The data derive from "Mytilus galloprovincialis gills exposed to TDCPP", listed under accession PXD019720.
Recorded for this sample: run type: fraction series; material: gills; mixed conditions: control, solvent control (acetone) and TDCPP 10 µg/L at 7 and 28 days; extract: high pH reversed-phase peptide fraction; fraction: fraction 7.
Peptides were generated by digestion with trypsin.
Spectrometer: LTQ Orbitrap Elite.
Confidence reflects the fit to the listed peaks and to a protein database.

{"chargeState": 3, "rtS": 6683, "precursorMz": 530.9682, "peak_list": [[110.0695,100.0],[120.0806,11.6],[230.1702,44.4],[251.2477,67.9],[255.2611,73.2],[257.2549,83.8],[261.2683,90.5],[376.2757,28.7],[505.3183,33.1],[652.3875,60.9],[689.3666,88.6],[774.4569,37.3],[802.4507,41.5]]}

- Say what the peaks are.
  110.0695: immonium H, 120.0806: immonium F, 230.1702: whole tag, 376.2757: y(1), 505.3183: y(2), 652.3875: y(3), 689.3666: b(5), 774.4569: a(6), 802.4507: b(6)

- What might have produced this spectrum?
  [TMT6plex]-DLSSGLHFEK[TMT6plex]
P(correct): 99%

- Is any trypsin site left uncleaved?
  Zero.